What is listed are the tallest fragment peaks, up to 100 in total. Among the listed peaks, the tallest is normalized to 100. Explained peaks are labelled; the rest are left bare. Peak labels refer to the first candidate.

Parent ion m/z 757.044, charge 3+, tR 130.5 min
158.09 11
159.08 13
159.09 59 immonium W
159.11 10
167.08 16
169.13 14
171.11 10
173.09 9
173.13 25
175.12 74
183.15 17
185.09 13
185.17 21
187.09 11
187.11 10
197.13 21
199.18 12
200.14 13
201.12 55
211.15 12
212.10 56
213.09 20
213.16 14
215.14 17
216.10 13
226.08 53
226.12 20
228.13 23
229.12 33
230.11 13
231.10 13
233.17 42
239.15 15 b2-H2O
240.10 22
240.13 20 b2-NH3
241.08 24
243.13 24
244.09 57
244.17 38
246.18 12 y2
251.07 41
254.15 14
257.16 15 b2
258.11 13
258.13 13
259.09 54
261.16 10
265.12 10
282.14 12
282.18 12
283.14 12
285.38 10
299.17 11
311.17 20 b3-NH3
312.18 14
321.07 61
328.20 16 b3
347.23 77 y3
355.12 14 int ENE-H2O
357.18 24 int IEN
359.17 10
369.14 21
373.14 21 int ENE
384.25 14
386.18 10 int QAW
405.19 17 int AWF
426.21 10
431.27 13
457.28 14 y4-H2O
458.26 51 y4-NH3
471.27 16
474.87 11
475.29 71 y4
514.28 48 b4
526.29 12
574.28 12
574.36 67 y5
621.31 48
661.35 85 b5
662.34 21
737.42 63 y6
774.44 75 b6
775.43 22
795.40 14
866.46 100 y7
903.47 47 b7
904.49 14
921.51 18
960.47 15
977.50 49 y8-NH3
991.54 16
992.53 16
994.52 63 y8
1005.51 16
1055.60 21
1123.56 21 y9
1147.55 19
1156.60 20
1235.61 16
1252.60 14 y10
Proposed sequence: KQAWFIENEEQEYVQTVK
Certainty: firm
Also possible: none found
Modified residues: none
Share of listed intensity explained: 42%
Bond coverage: 15 of 17
Neutral mass: 2268.110 Da
Order taken from the database: K1-Q2, V17-K18

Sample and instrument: The sample comes from Homo sapiens. Fragmentation technique: HCD.